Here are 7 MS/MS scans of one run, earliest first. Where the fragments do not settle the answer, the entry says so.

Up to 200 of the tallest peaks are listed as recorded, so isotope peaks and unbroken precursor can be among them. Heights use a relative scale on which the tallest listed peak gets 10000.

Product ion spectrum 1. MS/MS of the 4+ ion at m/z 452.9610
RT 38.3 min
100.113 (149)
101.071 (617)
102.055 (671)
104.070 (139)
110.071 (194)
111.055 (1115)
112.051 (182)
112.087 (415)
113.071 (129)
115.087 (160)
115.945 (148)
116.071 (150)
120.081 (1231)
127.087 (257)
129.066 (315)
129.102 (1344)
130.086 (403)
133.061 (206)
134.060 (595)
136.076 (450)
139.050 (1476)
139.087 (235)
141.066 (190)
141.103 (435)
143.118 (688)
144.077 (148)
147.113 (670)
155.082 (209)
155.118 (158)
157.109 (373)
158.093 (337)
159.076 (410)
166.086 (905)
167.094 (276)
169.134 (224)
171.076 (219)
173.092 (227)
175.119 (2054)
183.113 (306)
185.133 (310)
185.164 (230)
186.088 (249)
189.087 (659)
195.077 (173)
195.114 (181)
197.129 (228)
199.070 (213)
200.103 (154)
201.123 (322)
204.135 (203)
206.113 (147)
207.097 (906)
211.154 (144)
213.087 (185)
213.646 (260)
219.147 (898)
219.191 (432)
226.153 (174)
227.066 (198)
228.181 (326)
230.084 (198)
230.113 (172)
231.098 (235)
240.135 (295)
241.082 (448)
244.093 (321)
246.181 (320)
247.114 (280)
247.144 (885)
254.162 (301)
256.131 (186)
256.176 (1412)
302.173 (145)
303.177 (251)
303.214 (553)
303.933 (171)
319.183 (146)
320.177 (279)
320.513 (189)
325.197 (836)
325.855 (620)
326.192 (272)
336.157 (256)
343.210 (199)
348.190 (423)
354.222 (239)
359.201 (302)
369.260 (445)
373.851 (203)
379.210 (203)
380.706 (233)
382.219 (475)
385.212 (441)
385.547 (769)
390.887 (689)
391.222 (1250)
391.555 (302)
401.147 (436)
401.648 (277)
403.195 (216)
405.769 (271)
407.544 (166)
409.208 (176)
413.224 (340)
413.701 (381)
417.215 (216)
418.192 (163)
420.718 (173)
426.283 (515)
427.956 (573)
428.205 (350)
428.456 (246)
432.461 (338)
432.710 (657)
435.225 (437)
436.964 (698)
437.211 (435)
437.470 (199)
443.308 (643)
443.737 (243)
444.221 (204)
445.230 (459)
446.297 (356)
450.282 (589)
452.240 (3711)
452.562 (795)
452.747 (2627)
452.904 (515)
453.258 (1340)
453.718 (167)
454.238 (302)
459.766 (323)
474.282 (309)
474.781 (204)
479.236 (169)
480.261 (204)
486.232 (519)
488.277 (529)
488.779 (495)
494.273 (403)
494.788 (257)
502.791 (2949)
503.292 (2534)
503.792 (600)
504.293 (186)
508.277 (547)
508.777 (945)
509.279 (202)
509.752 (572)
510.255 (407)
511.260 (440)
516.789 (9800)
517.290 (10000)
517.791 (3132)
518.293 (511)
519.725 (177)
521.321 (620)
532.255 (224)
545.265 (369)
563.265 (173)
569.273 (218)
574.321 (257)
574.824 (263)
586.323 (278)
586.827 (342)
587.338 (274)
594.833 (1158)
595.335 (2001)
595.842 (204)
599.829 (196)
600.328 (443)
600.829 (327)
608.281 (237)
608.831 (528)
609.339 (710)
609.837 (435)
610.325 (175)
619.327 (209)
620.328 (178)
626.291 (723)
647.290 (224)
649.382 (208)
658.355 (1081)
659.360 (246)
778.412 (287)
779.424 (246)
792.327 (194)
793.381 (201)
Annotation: 175.119 -> y1, 303.214 -> y2, 450.282 -> y3, 521.321 -> y4, 649.382 -> y5, 325.197 -> y5(2+), 778.412 -> y6, 382.219 -> b3, 511.260 -> b4, 256.131 -> b4(2+), 626.291 -> b5, 157.109 -> y1-H2O, 158.093 -> y1-NH3, 380.706 -> y6-H2O(2+), 445.230 -> y7-H2O(2+), 509.752 -> y8-H2O(2+), 608.281 -> b5-H2O, 354.222 -> a3, 436.964 -> p-CH4SO(4+), 101.071 -> imm. Q, 102.055 -> imm. E, 112.087 -> imm. R-NH3, 120.081 -> imm. F, 437.211 -> p-CH4SO(4+) isotope, 510.255 -> y8-H2O(2+) isotope
Interpretation: (+57.02)-RPAEDM(+15.99)EEEQAFKR
How sure: 25%
Competing matches: RPAE(+57.02)DM(+15.99)EEEQAFKR [10%]; something unlisted [65%]

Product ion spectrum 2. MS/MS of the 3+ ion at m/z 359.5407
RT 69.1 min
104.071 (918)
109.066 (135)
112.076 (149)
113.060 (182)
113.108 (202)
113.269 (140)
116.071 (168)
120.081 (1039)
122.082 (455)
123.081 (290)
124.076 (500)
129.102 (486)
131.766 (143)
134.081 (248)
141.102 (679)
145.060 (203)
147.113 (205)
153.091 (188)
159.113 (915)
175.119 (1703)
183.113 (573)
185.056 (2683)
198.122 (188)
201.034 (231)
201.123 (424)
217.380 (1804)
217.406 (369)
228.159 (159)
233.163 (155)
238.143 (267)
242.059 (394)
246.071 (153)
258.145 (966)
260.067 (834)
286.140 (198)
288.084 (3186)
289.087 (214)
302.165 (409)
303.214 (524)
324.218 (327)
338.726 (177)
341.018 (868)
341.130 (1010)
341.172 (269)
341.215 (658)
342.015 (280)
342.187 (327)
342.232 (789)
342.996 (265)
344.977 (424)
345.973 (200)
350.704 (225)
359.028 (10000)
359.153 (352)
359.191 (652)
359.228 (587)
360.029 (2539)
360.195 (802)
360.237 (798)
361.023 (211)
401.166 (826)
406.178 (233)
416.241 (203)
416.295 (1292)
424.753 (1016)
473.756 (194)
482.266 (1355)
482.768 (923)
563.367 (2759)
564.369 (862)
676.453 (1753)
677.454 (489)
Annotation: 175.119 -> y1, 303.214 -> y2, 416.295 -> y3, 563.367 -> y4, 676.453 -> y5, 338.726 -> y5(2+), 424.753 -> y6(2+), 482.266 -> y7(2+), 401.166 -> b3, 416.241 -> y6-NH3(2+), 473.756 -> y7-NH3(2+), 201.123 -> a2, 120.081 -> imm. F, 482.768 -> y7(2+) isotope, 564.369 -> y4 isotope, 677.454 -> y5 isotope
Interpretation: LDD(+57.02)LFLKR
How sure: 55%
Competing matches: LD(+57.02)DLFLKR [20%]; something unlisted [25%]

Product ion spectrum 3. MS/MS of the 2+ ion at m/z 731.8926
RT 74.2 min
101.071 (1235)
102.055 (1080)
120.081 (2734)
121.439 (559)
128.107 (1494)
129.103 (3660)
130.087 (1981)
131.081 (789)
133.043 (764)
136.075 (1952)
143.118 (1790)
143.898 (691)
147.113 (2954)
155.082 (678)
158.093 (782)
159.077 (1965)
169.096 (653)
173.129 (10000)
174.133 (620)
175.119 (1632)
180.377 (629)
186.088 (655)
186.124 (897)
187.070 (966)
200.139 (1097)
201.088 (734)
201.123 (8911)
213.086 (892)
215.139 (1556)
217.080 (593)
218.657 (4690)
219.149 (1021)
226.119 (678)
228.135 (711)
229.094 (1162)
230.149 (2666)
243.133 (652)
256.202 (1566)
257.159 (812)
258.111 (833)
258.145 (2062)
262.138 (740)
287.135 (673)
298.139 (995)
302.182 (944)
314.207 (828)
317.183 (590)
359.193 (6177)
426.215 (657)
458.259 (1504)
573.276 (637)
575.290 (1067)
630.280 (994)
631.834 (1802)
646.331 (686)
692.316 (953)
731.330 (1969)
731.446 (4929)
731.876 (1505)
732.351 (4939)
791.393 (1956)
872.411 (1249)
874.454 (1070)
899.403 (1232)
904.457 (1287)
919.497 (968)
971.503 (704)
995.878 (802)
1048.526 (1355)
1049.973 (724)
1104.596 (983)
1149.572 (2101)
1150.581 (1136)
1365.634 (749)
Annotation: 147.113 -> y1, 262.138 -> y2, 359.193 -> y3, 458.259 -> y4, 919.497 -> y7, 1048.526 -> y8, 1149.572 -> y9, 575.290 -> y9(2+), 631.834 -> y10(2+), 201.123 -> b2, 314.207 -> b3, 1104.596 -> b9, 129.103 -> y1-H2O, 130.087 -> y1-NH3, 173.129 -> a2, 213.086 -> internal PD, 215.139 -> internal IT, 102.055 -> imm. E, 120.081 -> imm. F, 174.133 -> a2 isotope, 1150.581 -> y9 isotope
Interpretation: TVITEE(+57.02)FKVPDK
How sure: 60%
Competing matches: TVITE(+57.02)EFKVPDK [5%]; TVITEEFK(+57.02)VPDK [5%]; something unlisted [30%]

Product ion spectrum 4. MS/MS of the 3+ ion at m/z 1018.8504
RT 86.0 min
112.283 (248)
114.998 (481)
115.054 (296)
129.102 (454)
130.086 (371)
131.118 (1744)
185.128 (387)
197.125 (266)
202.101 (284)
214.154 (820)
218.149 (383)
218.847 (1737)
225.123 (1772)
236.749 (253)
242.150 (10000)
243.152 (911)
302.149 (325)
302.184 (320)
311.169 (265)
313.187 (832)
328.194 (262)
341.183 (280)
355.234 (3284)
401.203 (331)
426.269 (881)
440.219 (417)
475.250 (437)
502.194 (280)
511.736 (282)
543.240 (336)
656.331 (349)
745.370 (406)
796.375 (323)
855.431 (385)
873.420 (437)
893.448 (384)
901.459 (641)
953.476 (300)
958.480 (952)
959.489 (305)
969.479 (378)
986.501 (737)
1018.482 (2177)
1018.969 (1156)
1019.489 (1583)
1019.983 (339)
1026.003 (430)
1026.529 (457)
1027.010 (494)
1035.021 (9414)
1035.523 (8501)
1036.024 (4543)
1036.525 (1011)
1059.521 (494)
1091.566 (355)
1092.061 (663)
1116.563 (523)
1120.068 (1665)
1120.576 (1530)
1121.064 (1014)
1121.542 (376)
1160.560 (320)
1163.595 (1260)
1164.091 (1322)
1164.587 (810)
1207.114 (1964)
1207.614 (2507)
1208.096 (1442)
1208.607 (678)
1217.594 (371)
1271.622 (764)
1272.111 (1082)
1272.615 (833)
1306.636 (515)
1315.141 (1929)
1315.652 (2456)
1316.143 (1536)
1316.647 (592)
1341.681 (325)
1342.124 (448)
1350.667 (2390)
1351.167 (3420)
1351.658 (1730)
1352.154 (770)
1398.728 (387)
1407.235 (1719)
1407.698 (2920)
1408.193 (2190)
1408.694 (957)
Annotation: 218.149 -> y2, 475.250 -> y4, 958.480 -> y8, 1059.521 -> y9, 1116.563 -> y10, 1217.594 -> y11, 1035.021 -> y18(2+), 1091.566 -> y19(2+), 1120.068 -> y20(2+), 1163.595 -> y21(2+), 1207.114 -> y22(2+), 1271.622 -> y23(2+), 1315.141 -> y24(2+), 1350.667 -> y25(2+), 242.150 -> b2, 355.234 -> b3, 426.269 -> b4, 873.420 -> b9, 986.501 -> b10, 129.102 -> y1-H2O, 130.086 -> y1-NH3, 328.194 -> y3-H2O, 1026.003 -> y18-H2O(2+), 1306.636 -> y24-NH3(2+), 1342.124 -> y25-NH3(2+), 225.123 -> b2-NH3, 855.431 -> b9-H2O, 969.479 -> b10-NH3, 214.154 -> a2, 185.128 -> internal IA, 313.187 -> internal QIA, 401.203 -> internal IASE, 243.152 -> b2 isotope, 959.489 -> y8 isotope, 1035.523 -> y18(2+) isotope, 1036.024 -> y18(2+) 2nd isotope, 1036.525 -> y18(2+) 3rd isotope, 1092.061 -> y19(2+) isotope, 1120.576 -> y20(2+) isotope, 1164.091 -> y21(2+) isotope, 1164.587 -> y21(2+) 2nd isotope, 1207.614 -> y22(2+) isotope, 1315.652 -> y24(2+) isotope, 1316.143 -> y24(2+) 2nd isotope, 1316.647 -> y24(2+) 3rd isotope, 1351.167 -> y25(2+) isotope, 1351.658 -> y25(2+) 2nd isotope, 1352.154 -> y25(2+) 3rd isotope
Interpretation: IQIASESSGIPERPC(+57.02)VLTGTPE(+57.02)SIEQAK
How sure: 55%
Competing matches: IQIASESSGIPE(+57.02)RPC(+57.02)VLTGTPESIEQAK [10%]; something unlisted [35%]

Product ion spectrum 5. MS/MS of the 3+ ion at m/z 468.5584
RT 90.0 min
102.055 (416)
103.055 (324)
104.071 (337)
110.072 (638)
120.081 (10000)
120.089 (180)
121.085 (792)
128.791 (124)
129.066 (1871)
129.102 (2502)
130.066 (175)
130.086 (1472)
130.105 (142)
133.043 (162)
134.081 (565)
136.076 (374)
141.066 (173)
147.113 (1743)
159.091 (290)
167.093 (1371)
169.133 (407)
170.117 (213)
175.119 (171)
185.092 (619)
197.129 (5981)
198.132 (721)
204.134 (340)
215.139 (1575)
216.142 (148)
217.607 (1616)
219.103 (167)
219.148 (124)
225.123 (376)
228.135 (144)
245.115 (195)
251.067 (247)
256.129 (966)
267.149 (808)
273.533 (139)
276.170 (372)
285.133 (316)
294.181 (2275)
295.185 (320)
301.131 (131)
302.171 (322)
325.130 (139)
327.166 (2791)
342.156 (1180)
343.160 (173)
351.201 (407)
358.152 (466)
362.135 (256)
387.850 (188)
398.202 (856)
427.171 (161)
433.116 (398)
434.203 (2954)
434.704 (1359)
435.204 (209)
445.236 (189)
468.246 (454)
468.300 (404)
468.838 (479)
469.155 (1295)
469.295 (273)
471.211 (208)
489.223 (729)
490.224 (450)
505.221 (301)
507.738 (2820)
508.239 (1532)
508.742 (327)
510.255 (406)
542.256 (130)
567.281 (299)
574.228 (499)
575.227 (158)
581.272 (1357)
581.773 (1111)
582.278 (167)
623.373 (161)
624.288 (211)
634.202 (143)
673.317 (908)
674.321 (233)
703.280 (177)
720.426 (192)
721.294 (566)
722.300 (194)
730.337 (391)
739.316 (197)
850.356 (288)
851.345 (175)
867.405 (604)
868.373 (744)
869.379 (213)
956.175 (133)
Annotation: 147.113 -> y1, 294.181 -> y2, 510.255 -> y4, 673.317 -> y5, 867.405 -> y6, 434.203 -> y6(2+), 507.738 -> y7(2+), 581.272 -> y8(2+), 387.850 -> y8(3+), 129.102 -> y1-H2O, 130.086 -> y1-NH3, 276.170 -> y2-H2O, 225.123 -> b2-H2O, 102.055 -> a1, 215.139 -> a2, 342.156 -> internal FH(+57.02), 358.152 -> internal H(+57.02)Y, 489.223 -> internal FFH(+57.02), 505.221 -> internal FH(+57.02)Y, 574.228 -> internal H(+57.02)YSE, 110.072 -> imm. H, 120.081 -> imm. F, 136.076 -> imm. Y, 121.085 -> imm. F isotope, 130.105 -> y1-H2O isotope, 216.142 -> a2 isotope, 295.185 -> y2 isotope, 343.160 -> internal FH(+57.02) isotope, 434.704 -> y6(2+) isotope, 435.204 -> y6(2+) 2nd isotope, 490.224 -> internal FFH(+57.02) isotope, 508.239 -> y7(2+) isotope, 508.742 -> y7(2+) 2nd isotope, 575.227 -> internal H(+57.02)YSE isotope, 581.773 -> y8(2+) isotope, 582.278 -> y8(2+) 2nd isotope, 674.321 -> y5 isotope
Interpretation: EIFFH(+57.02)YSEFK
How sure: 75%
Competing matches: something unlisted [25%]

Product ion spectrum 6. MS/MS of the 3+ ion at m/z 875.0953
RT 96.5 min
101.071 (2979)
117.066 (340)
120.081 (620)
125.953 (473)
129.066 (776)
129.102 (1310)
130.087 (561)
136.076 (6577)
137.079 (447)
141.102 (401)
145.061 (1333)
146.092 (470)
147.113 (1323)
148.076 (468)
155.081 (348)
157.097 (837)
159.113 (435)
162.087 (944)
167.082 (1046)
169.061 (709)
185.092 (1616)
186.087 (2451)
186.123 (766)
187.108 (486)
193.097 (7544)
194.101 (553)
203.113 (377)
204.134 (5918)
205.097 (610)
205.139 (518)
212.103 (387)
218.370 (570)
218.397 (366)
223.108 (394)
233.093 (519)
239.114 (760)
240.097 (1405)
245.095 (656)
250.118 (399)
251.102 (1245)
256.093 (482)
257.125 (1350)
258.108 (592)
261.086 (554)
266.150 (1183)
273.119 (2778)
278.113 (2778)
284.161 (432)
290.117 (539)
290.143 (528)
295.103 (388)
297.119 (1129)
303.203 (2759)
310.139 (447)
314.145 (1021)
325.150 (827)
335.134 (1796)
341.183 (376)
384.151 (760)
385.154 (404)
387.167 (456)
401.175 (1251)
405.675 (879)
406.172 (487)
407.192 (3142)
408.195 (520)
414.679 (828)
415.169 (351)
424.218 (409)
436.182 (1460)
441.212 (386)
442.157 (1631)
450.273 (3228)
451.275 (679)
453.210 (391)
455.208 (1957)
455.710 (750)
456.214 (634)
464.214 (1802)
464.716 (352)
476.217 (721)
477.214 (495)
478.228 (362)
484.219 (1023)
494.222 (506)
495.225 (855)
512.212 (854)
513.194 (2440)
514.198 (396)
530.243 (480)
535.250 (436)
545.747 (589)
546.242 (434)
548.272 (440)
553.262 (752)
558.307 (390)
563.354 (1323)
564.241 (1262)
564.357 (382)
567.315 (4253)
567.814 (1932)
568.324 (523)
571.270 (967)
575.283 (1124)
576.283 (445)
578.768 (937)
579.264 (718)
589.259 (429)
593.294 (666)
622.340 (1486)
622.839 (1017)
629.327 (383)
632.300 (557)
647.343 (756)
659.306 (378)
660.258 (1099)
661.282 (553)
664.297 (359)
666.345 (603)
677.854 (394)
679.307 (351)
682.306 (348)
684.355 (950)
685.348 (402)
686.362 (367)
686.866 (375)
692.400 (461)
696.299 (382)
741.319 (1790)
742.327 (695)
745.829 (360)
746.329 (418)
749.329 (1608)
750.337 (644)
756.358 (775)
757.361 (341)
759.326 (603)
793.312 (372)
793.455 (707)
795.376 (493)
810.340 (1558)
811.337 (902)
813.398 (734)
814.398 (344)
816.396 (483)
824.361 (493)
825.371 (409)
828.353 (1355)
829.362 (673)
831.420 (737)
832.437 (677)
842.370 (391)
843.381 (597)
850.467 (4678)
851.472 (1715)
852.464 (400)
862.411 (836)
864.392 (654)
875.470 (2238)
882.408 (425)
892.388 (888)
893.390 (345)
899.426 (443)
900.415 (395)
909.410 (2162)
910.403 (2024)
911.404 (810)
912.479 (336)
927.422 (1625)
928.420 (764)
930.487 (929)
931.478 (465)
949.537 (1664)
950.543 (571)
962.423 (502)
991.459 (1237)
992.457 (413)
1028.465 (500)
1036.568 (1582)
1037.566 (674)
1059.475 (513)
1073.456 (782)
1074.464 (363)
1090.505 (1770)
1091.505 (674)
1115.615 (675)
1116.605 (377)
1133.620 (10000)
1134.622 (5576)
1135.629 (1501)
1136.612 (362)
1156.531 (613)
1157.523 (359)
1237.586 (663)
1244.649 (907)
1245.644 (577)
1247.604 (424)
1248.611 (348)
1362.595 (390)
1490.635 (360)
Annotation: 147.113 -> y1, 204.134 -> y2, 303.203 -> y3, 450.273 -> y4, 563.354 -> y5, 692.400 -> y6, 850.467 -> y8, 949.537 -> y9, 1036.568 -> y10, 1133.620 -> y11, 567.315 -> y11(2+), 278.113 -> b2, 335.134 -> b3, 741.319 -> b7, 828.353 -> b8, 927.422 -> b9, 1362.595 -> b13, 129.102 -> y1-H2O, 130.087 -> y1-NH3, 186.123 -> y2-H2O, 187.108 -> y2-NH3, 1115.615 -> y11-H2O, 558.307 -> y11-H2O(2+), 1244.649 -> y12-NH3, 622.340 -> y12-H2O(2+), 686.362 -> y13-H2O(2+), 686.866 -> y13-NH3(2+), 810.340 -> b8-H2O, 909.410 -> b9-H2O, 193.097 -> a1, 250.118 -> a2, 899.426 -> a9, 117.066 -> internal SG-CO, 145.061 -> internal SG, 155.081 -> internal GP, 157.097 -> internal VG, 167.082 -> internal PS-H2O, 185.092 -> internal PS, 186.087 -> internal GQ, 212.103 -> internal GGP, 223.108 -> internal YS-CO, 233.093 -> internal YS-H2O, 251.102 -> internal YS, 257.125 -> internal QQ, 266.150 -> internal PSV-H2O, 273.119 -> internal SGQ, 284.161 -> internal PSV, 310.139 -> internal PPD, 314.145 -> internal GQQ, 341.183 -> internal PSVG, 401.175 -> internal SGQQ, 407.192 -> internal PPPD, 436.182 -> internal YSGQ, 441.212 -> internal QQPS, 494.222 -> internal PPPDS, 571.270 -> internal PSVGTE, 593.294 -> internal PPPDSV, 659.306 -> internal PPDSVY, 101.071 -> imm. Q, 120.081 -> imm. F, 136.076 -> imm. Y, 137.079 -> imm. Y isotope, 194.101 -> a1 isotope, 205.139 -> y2 isotope, 408.195 -> internal PPPD isotope, 451.275 -> y4 isotope, 564.357 -> y5 isotope, 567.814 -> y11(2+) isotope, 622.839 -> y12-H2O(2+) isotope, 742.327 -> b7 isotope, 811.337 -> b8-H2O isotope, 829.362 -> b8 isotope, 851.472 -> y8 isotope, 928.420 -> b9 isotope, 950.543 -> y9 isotope, 1037.566 -> y10 isotope, 1134.622 -> y11 isotope, 1135.629 -> y11 2nd isotope, 1245.644 -> y12-NH3 isotope
Interpretation: (+57.02)-YGGPPPDSVYSGQQPSVGTEIFVGK
How sure: 45%
Competing matches: YGGPPPD(+57.02)SVYSGQQPSVGTEIFVGK [10%]; something unlisted [45%]

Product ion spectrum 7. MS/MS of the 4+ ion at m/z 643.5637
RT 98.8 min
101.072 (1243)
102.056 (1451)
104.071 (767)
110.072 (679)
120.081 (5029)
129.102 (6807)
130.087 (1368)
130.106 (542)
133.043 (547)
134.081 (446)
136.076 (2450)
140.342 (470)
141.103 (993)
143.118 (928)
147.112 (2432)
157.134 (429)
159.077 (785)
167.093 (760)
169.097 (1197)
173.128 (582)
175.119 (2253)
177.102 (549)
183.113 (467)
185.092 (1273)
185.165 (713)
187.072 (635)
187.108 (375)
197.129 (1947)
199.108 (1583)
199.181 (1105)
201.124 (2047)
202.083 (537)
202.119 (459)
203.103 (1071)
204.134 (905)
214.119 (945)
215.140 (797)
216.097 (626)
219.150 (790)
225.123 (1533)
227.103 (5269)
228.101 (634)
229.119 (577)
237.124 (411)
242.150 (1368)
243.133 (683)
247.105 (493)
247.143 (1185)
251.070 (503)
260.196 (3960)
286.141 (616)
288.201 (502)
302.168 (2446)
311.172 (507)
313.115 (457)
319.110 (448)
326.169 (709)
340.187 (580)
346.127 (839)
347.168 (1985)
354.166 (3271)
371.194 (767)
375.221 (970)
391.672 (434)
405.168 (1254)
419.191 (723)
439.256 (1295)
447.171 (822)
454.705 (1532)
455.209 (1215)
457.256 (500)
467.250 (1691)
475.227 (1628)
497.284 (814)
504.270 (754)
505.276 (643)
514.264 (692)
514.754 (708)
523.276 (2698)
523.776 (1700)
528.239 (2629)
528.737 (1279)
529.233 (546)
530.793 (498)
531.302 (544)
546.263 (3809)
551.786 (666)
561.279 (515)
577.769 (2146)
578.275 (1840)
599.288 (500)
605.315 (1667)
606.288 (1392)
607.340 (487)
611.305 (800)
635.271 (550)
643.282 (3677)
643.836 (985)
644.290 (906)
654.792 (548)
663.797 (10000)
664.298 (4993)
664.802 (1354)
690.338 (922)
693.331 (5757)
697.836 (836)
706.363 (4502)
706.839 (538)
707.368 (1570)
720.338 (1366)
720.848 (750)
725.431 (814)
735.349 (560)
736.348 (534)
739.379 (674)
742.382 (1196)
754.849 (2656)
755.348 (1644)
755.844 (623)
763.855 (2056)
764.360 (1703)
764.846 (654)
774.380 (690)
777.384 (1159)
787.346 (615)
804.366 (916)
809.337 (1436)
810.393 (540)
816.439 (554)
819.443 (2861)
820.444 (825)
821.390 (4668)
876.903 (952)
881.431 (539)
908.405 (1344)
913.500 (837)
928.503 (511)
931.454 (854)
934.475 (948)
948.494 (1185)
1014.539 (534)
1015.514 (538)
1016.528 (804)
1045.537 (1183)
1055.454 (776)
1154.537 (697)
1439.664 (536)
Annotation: 147.112 -> y1, 260.196 -> y2, 375.221 -> y3, 504.270 -> y4, 605.315 -> y5, 706.363 -> y6, 819.443 -> y7, 948.494 -> y8, 1045.537 -> y9, 523.276 -> y9(2+), 216.097 -> b2, 809.337 -> b6, 405.168 -> b6(2+), 908.405 -> b7, 454.705 -> b7(2+), 1055.454 -> b8, 528.239 -> b8(2+), 1154.537 -> b9, 577.769 -> b9(2+), 606.288 -> b10(2+), 663.797 -> b11(2+), 1439.664 -> b12, 720.338 -> b12(2+), 763.855 -> b13(2+), 876.903 -> b15(2+), 129.102 -> y1-H2O, 130.087 -> y1-NH3, 931.454 -> y8-NH3, 514.264 -> y9-H2O(2+), 514.754 -> y9-NH3(2+), 313.115 -> b3-H2O, 654.792 -> b11-H2O(2+), 754.849 -> b13-H2O(2+), 173.128 -> internal LS-CO, 183.113 -> internal LS-H2O, 185.092 -> internal SP, 197.129 -> internal IT-H2O, 199.108 -> internal PE-CO, 201.124 -> internal LS, 203.103 -> internal TT, 215.140 -> internal IT, 219.150 -> internal VF-CO, 225.123 -> internal EI-H2O, 227.103 -> internal PE, 229.119 -> internal DL, 243.133 -> internal EI, 247.143 -> internal VF, 286.141 -> internal GDL, 340.187 -> internal PEI, 346.127 -> internal TED, 419.191 -> internal FVGD, 447.171 -> internal TTED, 101.072 -> imm. Q, 102.056 -> imm. E, 110.072 -> imm. H, 120.081 -> imm. F, 130.106 -> y1-H2O isotope, 455.209 -> b7(2+) isotope, 523.776 -> y9(2+) isotope, 528.737 -> b8(2+) isotope, 578.275 -> b9(2+) isotope, 664.298 -> b11(2+) isotope, 664.802 -> b11(2+) 2nd isotope, 707.368 -> y6 isotope, 755.348 -> b13-H2O(2+) isotope, 755.844 -> b13-H2O(2+) 2nd isotope, 764.360 -> b13(2+) isotope, 820.444 -> y7 isotope
Interpretation: SQDHFH(+57.02)VFVGDLSPEITTEDIK
How sure: 30%
Competing matches: SQDH(+57.02)FHVFVGDLSPEITTEDIK [30%]; SQD(+57.02)HFHVFVGDLSPEITTEDIK [10%]; something unlisted [30%]

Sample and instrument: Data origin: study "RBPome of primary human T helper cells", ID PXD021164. Sampled organism(s): Homo sapiens. The study maps RNA-binding proteins (the RBPome) of primary T helper cells by UV crosslinking followed by oligo-dT RNA interactome capture and orthogonal organic phase separation. This human RNA interactome capture subset compares UV-crosslinked with non-crosslinked CD4+ T cell blasts cultured under TH0 conditions from separate donors, plus one induced regulatory T cell sample. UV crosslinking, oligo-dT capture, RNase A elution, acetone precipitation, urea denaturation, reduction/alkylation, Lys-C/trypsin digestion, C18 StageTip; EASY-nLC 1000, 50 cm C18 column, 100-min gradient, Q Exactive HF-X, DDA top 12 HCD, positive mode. Sample conditions: material: CD4+ T helper cells (TH0 culture); treatment: UV crosslinking; extract: oligo-dT RNA interactome capture eluate, RNase treated. The sample was digested using trypsin. The fragmentation method was HCD.